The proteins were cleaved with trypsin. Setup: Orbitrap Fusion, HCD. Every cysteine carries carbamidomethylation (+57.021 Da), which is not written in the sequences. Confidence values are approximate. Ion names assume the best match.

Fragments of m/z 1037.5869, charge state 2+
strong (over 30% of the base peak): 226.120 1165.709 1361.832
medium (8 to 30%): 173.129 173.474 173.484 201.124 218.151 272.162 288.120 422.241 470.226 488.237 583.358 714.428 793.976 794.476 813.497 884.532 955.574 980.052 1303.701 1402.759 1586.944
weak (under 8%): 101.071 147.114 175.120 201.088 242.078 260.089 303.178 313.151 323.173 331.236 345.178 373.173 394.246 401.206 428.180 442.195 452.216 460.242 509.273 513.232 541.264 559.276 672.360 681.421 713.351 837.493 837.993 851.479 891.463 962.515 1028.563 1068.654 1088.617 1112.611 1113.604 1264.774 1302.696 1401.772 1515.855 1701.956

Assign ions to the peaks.
y11 1165.709, y13 1361.832, internal PQ 226.120, y15 1586.944, internal PQPV 422.241, y6 714.428, y15++ isotope 794.476, y9 955.574, y15++ 793.976, internal AES 288.120, y8 884.532, b2 201.124, y7 813.497, b5 488.237, a2 173.129, b3 272.162, b5-H2O 470.226, y11++ 583.358, internal SPQ 313.151, internal AE 201.088, b7 713.351, y16++ isotope 837.993, b4 401.206, internal ESPQ 442.195, y2 303.178, y1 175.120, y13++ 681.421, imm Q 101.071, a5 460.242, internal PQP 323.173, b9-H2O 891.463, y12 1264.774, y10 1068.654, y16++ 837.493

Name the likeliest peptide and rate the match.
TVAESPQPVPIAAVGQLLQR
Chance of being right: 99%
Likely co-fragmented peptide: DSGISVIVGQRPGGANYALAK, charge 2, m/z 1037.06; its peaks: y1 147.114, y2 218.151, b3 260.089, y3 331.236, b4 373.173, b6 559.276, b7 672.360, b11 1112.611, y13 1302.696, y14 1401.772